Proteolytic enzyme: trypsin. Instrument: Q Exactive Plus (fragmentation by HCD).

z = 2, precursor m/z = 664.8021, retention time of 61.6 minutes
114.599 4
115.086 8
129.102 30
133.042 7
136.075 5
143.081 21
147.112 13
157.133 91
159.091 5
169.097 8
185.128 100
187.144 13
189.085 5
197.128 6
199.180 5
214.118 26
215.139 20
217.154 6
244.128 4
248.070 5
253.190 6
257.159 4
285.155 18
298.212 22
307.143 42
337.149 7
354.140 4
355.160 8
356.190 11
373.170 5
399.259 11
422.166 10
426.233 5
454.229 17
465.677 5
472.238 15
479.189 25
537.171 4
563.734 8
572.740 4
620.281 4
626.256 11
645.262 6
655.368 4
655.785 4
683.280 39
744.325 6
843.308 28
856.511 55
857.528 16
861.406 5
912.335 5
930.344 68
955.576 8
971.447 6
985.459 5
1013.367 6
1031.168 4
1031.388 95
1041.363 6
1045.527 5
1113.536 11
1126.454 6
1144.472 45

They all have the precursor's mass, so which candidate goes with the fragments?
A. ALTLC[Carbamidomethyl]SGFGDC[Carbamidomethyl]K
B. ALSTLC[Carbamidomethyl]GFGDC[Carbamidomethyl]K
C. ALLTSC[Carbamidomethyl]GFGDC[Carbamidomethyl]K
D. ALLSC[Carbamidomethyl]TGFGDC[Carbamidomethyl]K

C, ALLTSC[Carbamidomethyl]GFGDC[Carbamidomethyl]K.

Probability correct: 0.99
Fragment annotation: 129.10: y1-H2O; 133.04: imm(C(cam)); 147.11: y1; 157.13: a2; 185.13: b2; 187.14: int. LT-CO; 189.09: int. TS; 197.13: int. LT-H2O; 215.14: int. LT; 248.07: int. SC[Carbamidomethyl]; 298.21: b3; 307.14: y2; 399.26: b4; 422.17: y3; 465.68: y8²⁺; 479.19: y4; 563.73: y10-H2O²⁺; 572.74: y10²⁺; 620.28: y11-H2O²⁺; 626.26: y5; 683.28: y6; 843.31: y7; 912.34: y8-H2O; 930.34: y8; 1031.39: y9; 1126.45: y10-H2O; 1144.47: y10
Probable co-eluting peptide: AAAAAISEHYQVV/2 at m/z 665.34, with 143.08: b2; 214.12: b3; 217.15: y2; 285.16: b4; 356.19: b5; 861.41: y7; 1045.53: y9; 1113.54: b11